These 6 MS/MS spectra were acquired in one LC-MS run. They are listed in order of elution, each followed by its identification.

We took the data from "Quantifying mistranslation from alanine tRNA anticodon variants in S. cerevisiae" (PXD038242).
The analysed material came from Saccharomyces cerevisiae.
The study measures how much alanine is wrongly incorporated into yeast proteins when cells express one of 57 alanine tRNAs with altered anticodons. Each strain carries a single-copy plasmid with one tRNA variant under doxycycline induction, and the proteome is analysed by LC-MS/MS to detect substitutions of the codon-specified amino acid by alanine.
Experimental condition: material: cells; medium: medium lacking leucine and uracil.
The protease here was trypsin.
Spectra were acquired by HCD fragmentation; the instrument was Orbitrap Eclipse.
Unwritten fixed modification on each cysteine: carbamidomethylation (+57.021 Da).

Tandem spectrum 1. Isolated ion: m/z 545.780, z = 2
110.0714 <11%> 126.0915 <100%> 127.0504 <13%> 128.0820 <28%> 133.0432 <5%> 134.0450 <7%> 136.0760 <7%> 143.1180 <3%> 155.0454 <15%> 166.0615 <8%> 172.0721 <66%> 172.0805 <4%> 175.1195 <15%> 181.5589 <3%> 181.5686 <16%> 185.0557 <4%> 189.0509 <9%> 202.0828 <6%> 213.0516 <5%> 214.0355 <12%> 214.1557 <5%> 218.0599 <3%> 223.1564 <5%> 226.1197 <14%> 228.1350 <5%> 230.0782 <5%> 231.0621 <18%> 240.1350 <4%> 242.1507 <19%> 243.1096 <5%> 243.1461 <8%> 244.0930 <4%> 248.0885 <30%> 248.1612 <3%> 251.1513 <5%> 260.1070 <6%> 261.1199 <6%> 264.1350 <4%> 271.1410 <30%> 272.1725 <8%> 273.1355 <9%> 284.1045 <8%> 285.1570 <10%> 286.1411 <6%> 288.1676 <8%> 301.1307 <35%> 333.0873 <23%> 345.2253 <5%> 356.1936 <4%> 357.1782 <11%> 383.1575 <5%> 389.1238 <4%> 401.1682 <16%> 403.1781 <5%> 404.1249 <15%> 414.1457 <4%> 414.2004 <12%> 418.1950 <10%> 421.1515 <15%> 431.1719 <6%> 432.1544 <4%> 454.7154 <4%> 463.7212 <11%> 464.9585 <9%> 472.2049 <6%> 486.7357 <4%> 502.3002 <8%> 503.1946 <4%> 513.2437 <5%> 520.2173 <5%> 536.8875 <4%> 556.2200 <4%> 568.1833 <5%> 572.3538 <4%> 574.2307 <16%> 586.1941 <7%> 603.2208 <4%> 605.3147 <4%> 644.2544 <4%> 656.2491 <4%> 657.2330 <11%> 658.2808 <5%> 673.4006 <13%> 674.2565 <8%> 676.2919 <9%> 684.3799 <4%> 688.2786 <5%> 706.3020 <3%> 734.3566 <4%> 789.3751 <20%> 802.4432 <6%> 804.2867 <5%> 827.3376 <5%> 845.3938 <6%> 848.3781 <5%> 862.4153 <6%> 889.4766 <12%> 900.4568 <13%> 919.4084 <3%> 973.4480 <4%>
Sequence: SNSETNIK(ac)R
Posterior probability: 90%
Protein match: Protein WHI4 (WHI4, Q07655)
Residues: 49-57
Residues whose order the peaks leave open: S1-N2, N6-I7
What each peak is: 126.0915: Imm-K(ac)-NH3; 143.1180: Imm-K(ac); 175.1195: y1; 185.0557: b2-NH3; 202.0828: b2; 261.1199: a3; 345.2253: y2; 572.3538: y4; 673.4006: y5; 802.4432: y6; 889.4766: y7

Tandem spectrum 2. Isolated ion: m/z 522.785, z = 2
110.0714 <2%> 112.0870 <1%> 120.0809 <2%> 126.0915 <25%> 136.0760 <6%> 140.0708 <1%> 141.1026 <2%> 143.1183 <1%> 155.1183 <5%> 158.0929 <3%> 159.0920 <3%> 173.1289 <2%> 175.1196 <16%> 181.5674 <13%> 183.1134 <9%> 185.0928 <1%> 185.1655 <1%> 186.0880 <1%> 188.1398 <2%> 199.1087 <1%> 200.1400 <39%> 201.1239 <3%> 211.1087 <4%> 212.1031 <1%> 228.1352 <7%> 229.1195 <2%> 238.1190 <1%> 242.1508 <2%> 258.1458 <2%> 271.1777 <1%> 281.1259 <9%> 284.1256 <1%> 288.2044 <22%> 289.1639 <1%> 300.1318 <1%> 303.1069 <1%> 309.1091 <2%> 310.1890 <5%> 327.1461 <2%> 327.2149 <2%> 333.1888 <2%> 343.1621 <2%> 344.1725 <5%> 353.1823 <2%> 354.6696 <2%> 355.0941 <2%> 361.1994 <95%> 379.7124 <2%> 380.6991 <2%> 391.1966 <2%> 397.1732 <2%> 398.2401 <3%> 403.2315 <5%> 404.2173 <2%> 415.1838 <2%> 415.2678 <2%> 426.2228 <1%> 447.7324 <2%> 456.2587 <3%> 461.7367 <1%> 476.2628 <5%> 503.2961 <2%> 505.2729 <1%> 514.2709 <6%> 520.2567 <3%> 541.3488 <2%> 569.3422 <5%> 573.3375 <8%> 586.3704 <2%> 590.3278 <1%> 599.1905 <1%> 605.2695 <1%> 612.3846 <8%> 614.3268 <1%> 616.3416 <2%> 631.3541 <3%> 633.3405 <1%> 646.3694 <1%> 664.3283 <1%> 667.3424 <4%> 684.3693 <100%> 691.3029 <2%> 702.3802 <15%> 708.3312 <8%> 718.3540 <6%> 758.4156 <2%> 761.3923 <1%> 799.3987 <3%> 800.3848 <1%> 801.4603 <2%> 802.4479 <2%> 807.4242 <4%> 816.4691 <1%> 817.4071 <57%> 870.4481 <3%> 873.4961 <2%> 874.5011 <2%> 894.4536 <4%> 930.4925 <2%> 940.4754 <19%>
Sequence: K(ac)RLEDWR
Posterior probability: 99%
Residues whose order the peaks leave open: K1-R2
What each peak is: 112.0870: Imm-R-NH3; 126.0915: Imm-K(ac)-NH3; 143.1183: a1; 158.0929: y1-NH3; 159.0920: Imm-W; 175.1196: y1; 310.1890: b2-NH3; 327.2149: b2; 344.1725: y2-NH3; 361.1994: y2; 514.2709: precursor-NH3 2+; 541.3488: a4; 569.3422: b4; 605.2695: y4; 667.3424: b5-NH3; 684.3693: b5; 718.3540: y5; 870.4481: b6

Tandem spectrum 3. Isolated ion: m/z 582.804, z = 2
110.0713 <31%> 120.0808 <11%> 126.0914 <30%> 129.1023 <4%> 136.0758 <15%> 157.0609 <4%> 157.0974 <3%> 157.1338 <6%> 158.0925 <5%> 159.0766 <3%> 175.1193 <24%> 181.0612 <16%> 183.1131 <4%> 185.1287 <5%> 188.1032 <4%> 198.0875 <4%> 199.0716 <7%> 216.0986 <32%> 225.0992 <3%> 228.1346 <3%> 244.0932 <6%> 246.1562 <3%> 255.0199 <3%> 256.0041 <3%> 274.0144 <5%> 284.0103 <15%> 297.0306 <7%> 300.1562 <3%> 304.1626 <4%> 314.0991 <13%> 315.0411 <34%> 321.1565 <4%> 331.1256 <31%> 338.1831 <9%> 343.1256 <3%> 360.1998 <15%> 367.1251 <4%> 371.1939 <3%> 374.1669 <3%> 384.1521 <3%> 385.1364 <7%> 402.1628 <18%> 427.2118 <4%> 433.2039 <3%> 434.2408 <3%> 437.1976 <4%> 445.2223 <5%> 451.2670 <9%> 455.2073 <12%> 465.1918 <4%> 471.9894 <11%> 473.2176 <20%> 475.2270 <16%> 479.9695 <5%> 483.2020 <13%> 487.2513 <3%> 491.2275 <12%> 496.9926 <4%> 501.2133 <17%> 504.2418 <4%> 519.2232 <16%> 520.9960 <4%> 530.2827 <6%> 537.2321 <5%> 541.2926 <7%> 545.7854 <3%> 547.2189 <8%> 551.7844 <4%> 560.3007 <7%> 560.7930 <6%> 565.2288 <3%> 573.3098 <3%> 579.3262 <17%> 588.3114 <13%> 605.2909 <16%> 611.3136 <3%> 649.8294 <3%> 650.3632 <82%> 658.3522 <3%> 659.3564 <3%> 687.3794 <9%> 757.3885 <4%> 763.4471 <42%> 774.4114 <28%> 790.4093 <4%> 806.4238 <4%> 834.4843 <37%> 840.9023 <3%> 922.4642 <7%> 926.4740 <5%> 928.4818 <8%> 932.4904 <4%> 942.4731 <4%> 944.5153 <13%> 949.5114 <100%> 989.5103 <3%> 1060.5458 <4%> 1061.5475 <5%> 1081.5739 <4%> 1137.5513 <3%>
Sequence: SQDAIAQIYR
Posterior probability: 99%
Protein match: AP-2 complex subunit sigma (APS2, Q00381)
Residues: 31-40
Residues whose order the peaks leave open: S1-Q2
What each peak is: 136.0758: Imm-Y; 157.1338: internal AI-CO; 158.0925: y1-NH3; 175.1193: y1; 185.1287: internal AI; 188.1032: a2; 198.0875: b2-H2O; 199.0716: b2-NH3; 216.0986: b2; 244.0932: internal QD; 300.1562: internal DAI; 314.0991: b3-NH3; 321.1565: y2-NH3; 331.1256: b3; 338.1831: y2; 371.1939: internal DAIA; 374.1669: a4; 384.1521: b4-H2O; 385.1364: b4-NH3; 402.1628: b4; 434.2408: y3-NH3; 451.2670: y3; 530.2827: y9-H2O 2+; 579.3262: y4; 650.3632: y5; 763.4471: y6; 834.4843: y7; 932.4904: y8-NH3; 949.5114: y8; 1060.5458: y9-NH3; 1061.5475: y9-NH3 13C

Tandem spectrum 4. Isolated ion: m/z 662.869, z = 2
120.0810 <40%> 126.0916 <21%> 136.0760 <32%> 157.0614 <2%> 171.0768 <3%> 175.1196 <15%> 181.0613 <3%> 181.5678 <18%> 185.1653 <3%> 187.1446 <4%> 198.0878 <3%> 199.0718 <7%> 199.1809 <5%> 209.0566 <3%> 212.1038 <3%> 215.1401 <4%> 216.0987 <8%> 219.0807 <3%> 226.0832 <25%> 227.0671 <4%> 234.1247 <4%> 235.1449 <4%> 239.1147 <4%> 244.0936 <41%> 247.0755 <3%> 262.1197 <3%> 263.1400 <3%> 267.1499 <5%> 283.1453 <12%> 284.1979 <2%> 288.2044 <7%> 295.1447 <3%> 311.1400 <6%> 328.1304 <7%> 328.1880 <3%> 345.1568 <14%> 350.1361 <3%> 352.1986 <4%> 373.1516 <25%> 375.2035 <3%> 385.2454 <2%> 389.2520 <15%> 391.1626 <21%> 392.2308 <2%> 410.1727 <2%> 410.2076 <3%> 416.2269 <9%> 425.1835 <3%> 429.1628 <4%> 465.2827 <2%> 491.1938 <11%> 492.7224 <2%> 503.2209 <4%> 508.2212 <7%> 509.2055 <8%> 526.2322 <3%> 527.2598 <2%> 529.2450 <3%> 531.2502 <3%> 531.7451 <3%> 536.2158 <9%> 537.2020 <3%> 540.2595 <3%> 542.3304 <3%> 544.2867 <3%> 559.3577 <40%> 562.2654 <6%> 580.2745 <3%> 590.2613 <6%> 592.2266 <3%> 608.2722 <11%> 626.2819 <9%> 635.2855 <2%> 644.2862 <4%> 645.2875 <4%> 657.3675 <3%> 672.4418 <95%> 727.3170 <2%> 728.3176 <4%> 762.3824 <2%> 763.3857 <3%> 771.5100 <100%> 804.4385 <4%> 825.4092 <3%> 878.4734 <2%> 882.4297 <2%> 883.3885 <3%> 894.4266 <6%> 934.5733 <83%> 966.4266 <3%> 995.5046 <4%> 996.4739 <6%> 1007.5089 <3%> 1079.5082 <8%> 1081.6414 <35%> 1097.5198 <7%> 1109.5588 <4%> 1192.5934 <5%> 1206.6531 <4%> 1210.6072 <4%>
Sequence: ENFYVIK(ac)TLR
Posterior probability: 99%
Protein match: Epsin-2 (ENT2, Q05785)
Residues: 97-106
Residues whose order the peaks leave open: E1-N2
What each peak is: 120.0810: Imm-F; 126.0916: Imm-K(ac)-NH3; 136.0760: Imm-Y; 175.1196: y1; 187.1446: internal TL-CO; 215.1401: internal TL; 216.0987: a2; 226.0832: b2-H2O; 227.0671: b2-NH3; 234.1247: internal NF-CO; 235.1449: internal YV-CO; 244.0936: b2; 262.1197: internal NF; 263.1400: internal YV; 283.1453: internal FY-CO; 284.1979: internal IK(ac); 288.2044: y2; 311.1400: internal FY; 373.1516: b3-H2O; 385.2454: internal IK(ac)T; 389.2520: y3; 391.1626: b3; 410.2076: internal FYV; 425.1835: internal NFY; 536.2158: b4-H2O; 537.2020: b4-NH3; 542.3304: y4-NH3; 559.3577: y4; 635.2855: b5-H2O; 672.4418: y5; 771.5100: y6; 934.5733: y7; 1081.6414: y8

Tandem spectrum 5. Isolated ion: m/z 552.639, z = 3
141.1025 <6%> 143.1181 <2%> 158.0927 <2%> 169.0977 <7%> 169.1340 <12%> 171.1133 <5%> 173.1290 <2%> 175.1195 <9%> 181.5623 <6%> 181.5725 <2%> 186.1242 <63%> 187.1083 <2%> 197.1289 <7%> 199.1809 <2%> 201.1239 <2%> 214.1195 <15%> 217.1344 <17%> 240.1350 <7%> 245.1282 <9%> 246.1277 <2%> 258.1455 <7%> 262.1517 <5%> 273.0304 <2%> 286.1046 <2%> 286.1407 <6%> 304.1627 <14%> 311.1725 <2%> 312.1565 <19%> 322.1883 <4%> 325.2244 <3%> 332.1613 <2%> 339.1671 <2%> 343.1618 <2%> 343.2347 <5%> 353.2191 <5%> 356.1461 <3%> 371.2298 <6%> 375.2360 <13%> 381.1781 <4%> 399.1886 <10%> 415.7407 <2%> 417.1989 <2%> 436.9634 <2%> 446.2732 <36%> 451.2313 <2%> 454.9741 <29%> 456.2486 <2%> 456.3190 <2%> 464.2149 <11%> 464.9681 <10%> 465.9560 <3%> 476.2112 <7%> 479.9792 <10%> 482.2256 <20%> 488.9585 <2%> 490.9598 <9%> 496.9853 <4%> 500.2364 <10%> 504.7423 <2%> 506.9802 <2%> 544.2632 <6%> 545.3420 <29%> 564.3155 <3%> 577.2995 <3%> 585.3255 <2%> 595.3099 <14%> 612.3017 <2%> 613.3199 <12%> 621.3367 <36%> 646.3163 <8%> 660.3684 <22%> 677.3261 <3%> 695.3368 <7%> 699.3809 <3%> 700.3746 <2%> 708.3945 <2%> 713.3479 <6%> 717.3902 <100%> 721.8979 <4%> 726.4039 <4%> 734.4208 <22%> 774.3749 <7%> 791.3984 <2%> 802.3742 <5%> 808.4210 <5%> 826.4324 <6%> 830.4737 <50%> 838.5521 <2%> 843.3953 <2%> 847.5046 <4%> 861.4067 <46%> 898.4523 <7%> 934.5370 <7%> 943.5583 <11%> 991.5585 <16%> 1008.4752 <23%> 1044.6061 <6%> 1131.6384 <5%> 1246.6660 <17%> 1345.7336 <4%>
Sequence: NVPVDSTILGDVALSR
Posterior probability: 99%
Protein match: Glutamate synthase [NADH] (GLT1, Q12680)
Residues: 166-181
Residues whose order the peaks leave open: N1-V2
What each peak is: 143.1181: internal LG-CO; 158.0927: y1-NH3; 169.1340: internal VP-CO; 171.1133: internal LG; 173.1290: internal LS-CO; 175.1195: y1; 186.1242: a2; 197.1289: internal VP; 201.1239: internal LS; 214.1195: b2; 245.1282: y2-NH3; 262.1517: y2; 286.1407: internal LGD; 311.1725: b3; 312.1565: internal PVD; 343.1618: internal GDVA; 371.2298: internal VALS; 375.2360: y3; 399.1886: internal PVDS; 415.7407: y8 2+; 417.1989: internal DSTI; 446.2732: y4; 500.2364: internal PVDST; 545.3420: y5; 612.3017: b6; 613.3199: internal PVDSTI; 660.3684: y6; 695.3368: b7-H2O; 699.3809: y7-H2O; 713.3479: b7; 717.3902: y7; 721.8979: y14 2+; 808.4210: b8-H2O; 826.4324: b8; 830.4737: y8; 943.5583: y9; 1044.6061: y10; 1131.6384: y11; 1246.6660: y12; 1345.7336: y13

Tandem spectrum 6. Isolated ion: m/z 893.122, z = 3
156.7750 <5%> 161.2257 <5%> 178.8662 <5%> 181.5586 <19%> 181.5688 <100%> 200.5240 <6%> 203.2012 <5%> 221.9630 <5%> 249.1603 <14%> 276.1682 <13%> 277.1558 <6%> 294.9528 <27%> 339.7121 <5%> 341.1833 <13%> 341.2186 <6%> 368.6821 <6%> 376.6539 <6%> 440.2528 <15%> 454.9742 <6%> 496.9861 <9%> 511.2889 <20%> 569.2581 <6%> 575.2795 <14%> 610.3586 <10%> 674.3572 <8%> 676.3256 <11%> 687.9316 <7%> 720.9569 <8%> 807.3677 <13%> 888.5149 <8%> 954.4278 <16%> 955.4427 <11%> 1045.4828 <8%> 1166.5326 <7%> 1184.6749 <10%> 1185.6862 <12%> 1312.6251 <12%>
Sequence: YIYETNILELLSTK(ac)FMTSPDTR
Posterior probability: 90%
Protein match: Exportin-1 (CRM1, P30822)
Residues: 228-249
Residues whose order the peaks leave open: Y1-I2, Y3-E4, T5-L11, S12-K14, S18-D20, T21-R22
What each peak is: 249.1603: a2; 276.1682: y2; 277.1558: b2; 341.2186: internal NIL; 569.2581: b4; 575.2795: y5; 676.3256: y6; 807.3677: y7; 954.4278: y8; 1312.6251: y11